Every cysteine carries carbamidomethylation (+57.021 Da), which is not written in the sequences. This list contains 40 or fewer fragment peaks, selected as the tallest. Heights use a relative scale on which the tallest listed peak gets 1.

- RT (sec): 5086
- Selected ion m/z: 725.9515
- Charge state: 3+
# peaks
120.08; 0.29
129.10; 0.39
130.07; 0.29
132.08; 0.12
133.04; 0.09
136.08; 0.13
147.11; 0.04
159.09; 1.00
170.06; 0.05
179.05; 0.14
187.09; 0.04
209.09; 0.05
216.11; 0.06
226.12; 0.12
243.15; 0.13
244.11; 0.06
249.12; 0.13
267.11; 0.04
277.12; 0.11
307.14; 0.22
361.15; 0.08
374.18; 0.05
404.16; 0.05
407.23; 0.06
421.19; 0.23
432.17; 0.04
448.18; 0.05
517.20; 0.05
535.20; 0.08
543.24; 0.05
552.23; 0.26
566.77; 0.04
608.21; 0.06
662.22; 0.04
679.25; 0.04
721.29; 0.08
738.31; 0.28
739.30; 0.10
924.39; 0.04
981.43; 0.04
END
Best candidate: FEGNCAEQDGSGWWMNKC (prob. 99%)
PTMs: only the fixed ones; Formula: C91H126N26O31S3; Calculated mass: 2174.8244 Da; Precursor error: +3.8 ppm; Share of listed intensity explained: 68%; Backbone bonds with an ion: 10 of 17; Taxon: Homo sapiens; Measured neutral mass: 2174.833 Da; Termini: one end was not made by the enzyme; Order taken from the database: F1-E2, G3-N4, E7-G12
What each peak is: 120.08 [F immonium]; 133.04 [C(cam) immonium]; 159.09 [W immonium]; 179.05 [y1]; 216.11 [internal GW-CO]; 243.15 [internal NK]; 244.11 [internal GW]; 249.12 [a2]; 277.12 [b2]; 307.14 [y2]; 374.18 [internal MNK]; 404.16 [y3-NH3]; 421.19 [y3]; 432.17 [internal WMN]; 448.18 [b4]; 535.20 [y4-NH3]; 552.23 [y4]; 608.21 [b5]; 662.22 [b6-NH3]; 679.25 [b6]; 721.29 [y5-NH3]; 738.31 [y5]; 924.39 [y6]

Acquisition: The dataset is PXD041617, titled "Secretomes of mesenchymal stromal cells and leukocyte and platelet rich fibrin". Taxon: Homo sapiens. The study compares the secreted proteome of human bone marrow mesenchymal stromal cells with that of leukocyte- and platelet-rich fibrin, an established growth-factor therapy, in the context of wound healing and regeneration. Conditioned media from three donors per group were analysed by label-free quantitative proteomics, with an additional pooled sample per group. Conditioned media (48 h supplement-free culture or L-PRF), 3 kDa ultrafiltration, BCA assay, 10 µg protein trypsin digested; 0.5 µg peptides on Ultimate 3000 nano-LC with Orbitrap Exploris 480, label-free quantitation. Experimental condition: material: L-PRF conditioned medium; extract: conditioned medium, 3 kDa ultrafiltration. The enzyme used for digestion was trypsin. Fragment ions were generated by HCD.